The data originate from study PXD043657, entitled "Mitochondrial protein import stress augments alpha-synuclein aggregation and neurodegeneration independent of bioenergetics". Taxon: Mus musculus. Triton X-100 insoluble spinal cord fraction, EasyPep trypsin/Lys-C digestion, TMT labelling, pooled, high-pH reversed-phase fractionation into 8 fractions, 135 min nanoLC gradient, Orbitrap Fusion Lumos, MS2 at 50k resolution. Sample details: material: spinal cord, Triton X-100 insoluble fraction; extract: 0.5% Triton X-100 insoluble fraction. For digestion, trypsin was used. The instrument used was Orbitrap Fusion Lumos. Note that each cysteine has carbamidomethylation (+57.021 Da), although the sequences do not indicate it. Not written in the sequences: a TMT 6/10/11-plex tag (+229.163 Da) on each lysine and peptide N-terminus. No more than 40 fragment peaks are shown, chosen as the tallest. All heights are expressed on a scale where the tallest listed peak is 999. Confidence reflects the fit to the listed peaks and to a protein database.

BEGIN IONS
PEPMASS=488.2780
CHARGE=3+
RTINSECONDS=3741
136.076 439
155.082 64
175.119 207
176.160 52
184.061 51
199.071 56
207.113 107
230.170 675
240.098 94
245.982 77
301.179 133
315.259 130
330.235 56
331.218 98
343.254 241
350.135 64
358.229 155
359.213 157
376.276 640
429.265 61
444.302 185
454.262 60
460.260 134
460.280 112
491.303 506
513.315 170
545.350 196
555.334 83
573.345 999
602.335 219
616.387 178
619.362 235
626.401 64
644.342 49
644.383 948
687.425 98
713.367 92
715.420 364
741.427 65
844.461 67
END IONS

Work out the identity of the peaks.
376.276 → y1
491.303 → y2
619.362 → y3
343.254 → b1
444.302 → b2
573.345 → b3
644.383 → b4
715.420 → b5
844.461 → b6
602.335 → y3-NH3
555.334 → b3-H2O
315.259 → a1
545.350 → a3
616.387 → a4
687.425 → a5
230.170 → intact tag

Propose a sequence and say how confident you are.
LTEAAEQN[+0.9840]K
Confidence: very high
Not ruled out: none close

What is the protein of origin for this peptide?
Neurofilament medium polypeptide (Nefm, P08553), residues 297 to 305.

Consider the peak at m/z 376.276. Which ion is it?
What appears at m/z 376.276 is y1, namely the last residue (K), charge 1+.

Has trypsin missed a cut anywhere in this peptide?
No, none.

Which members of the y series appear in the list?
y1, y2 and y3.